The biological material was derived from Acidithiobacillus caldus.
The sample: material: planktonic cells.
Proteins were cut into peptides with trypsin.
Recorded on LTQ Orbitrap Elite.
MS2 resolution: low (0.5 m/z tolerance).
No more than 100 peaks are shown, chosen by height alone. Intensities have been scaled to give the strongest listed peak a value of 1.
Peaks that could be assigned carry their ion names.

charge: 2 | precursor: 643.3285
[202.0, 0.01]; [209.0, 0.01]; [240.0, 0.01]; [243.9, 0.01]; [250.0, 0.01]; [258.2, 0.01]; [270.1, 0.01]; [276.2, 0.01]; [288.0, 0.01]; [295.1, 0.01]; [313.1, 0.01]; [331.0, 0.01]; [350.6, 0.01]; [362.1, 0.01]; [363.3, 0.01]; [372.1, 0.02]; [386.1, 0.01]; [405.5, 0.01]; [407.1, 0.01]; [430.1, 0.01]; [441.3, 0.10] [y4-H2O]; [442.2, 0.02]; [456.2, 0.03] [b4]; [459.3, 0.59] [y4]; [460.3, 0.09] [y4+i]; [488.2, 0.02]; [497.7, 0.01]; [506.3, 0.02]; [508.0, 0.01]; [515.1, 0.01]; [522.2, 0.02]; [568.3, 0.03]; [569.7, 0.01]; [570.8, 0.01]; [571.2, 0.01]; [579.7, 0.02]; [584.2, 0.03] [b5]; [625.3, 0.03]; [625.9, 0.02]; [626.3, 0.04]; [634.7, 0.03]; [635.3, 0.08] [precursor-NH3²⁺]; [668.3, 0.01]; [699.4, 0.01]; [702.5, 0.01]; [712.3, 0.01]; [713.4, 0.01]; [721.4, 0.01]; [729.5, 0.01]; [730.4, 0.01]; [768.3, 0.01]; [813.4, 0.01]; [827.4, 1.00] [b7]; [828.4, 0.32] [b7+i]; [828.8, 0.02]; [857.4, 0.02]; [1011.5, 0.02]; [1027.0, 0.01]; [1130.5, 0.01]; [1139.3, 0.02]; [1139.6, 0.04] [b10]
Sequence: RLGEQQDPSQK
Assignment confidence: 99%
Monoisotopic mass: 1284.6422 Da; Precursor error: +0.2 ppm; Share of listed intensity explained: 79%; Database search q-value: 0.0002; From protein: Conjugal transfer protein TraD (BAE27_15125, A0A1E7YIP6); Protein positions: 91-101; Neutral mass: 1284.642 Da